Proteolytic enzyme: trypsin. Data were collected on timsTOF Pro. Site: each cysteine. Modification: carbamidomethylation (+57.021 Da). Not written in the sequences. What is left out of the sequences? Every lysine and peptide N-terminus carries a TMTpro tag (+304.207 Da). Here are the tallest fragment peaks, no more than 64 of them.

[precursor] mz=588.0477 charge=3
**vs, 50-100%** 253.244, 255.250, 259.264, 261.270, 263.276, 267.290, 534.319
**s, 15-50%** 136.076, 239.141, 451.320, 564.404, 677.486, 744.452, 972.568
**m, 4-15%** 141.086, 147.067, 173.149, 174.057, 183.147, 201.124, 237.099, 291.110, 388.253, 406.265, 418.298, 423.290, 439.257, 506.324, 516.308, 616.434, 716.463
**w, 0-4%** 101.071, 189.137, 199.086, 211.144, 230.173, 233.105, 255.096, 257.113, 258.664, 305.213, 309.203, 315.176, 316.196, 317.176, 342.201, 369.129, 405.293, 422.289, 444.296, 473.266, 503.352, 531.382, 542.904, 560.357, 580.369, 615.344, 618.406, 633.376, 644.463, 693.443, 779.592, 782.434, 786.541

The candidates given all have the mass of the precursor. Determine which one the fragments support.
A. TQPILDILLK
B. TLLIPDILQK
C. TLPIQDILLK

A. Matches (b and y ions) = 7 for A, 2 for B and 5 for C.

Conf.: 0.90
Also possible: TQPIVEILLK (0.05)
Explained peaks for the first candidate: 101.071 Imm-Q | 305.213 whole tag | 342.201 int(ILD) | 406.265 b_1 | 439.257 int(PILD) | 444.296 y_5-H2O++ | 451.320 y_1 | 506.324 a_2 | 516.308 b_2-H2O | 534.319 b_2 | 564.404 y_2 | 677.486 y_3 | 716.463 a_4 | 744.452 b_4 | 972.568 b_6